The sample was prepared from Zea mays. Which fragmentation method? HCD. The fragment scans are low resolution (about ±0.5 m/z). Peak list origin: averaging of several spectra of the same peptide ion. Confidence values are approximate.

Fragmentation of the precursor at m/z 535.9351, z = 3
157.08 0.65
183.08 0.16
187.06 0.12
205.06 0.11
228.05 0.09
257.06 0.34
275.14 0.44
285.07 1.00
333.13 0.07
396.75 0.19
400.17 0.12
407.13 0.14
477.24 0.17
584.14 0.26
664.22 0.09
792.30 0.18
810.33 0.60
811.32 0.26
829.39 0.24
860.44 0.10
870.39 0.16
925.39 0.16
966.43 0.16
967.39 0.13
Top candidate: FHPSDVIEFGSDKK
Confidence: 0.90
Other possibilities: nothing close
PTMs: none
Chemical formula: C73H108N18O23
Calculated mass: 1604.7835 Da
Residues the ladder does not order: F1-H2, P3-D5, V6-I7, F9-G10, S11-D12
Annotated peaks:
m/z 275.14: y2
m/z 477.24: y4
m/z 810.33: y7
m/z 285.07: b2
m/z 584.14: b5
m/z 925.39: b8
m/z 664.22: y6-NH3
m/z 792.30: y7-H2O
m/z 396.75: y7-H2O++
m/z 333.13: b6-H2O++
m/z 257.06: a2
m/z 811.32: y7 iso1